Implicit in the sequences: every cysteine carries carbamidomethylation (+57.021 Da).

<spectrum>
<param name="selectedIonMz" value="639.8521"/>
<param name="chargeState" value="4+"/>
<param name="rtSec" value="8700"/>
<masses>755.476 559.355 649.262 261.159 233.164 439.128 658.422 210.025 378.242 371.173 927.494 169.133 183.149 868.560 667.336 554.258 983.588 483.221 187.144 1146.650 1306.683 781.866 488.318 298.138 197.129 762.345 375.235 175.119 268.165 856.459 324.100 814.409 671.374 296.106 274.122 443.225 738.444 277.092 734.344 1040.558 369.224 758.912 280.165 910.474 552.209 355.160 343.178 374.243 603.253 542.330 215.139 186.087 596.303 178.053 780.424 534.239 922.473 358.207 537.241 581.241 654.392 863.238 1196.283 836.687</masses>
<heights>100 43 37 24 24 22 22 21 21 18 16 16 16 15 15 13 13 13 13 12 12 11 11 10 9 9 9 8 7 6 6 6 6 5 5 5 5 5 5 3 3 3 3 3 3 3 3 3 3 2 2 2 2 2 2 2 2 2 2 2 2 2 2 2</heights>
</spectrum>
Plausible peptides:
  FLLPAEGQALPLCYDIPVALSLR | confident, 99%
PTMs: only the fixed ones
Chemical formula: C119H190N28O32S
Precursor mass error: -1.1 ppm
Matched intensity: 80%
Bond coverage: 17 of 22
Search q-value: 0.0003
Fragment ions:
internal PV-CO 169.133
y1 175.119
internal GQ 186.087
internal PV 197.129
a2 233.164
b2 261.159
internal PVA 268.165
internal LC 274.122
internal CY-CO 296.106
internal PAE 298.138
internal CY 324.100
internal PAEG 355.160
y3-NH3 358.207
internal PLC 371.173
b3 374.243
y3 375.235
y7(2+) 378.242
internal CYD 439.128
internal PAEGQ 483.221
y4 488.318
internal PLCY 534.239
b5 542.330
internal LCYD 552.209
internal PAEGQA 554.258
y5 559.355
internal PLCYD 649.262
y6 658.422
b6 671.374
y7-NH3 738.444
y7 755.476
y13(2+) 758.912
internal PLCYDI 762.345
b8 856.459
y8 868.560
b9-NH3 910.474
b9 927.494
y9 983.588
y10 1146.650
y11 1306.683

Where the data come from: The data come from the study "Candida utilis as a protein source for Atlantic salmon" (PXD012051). Organism(s): Salmo salar. Sample details: material: blood plasma. Proteins were digested with trypsin. MS/MS acquired on Q Exactive.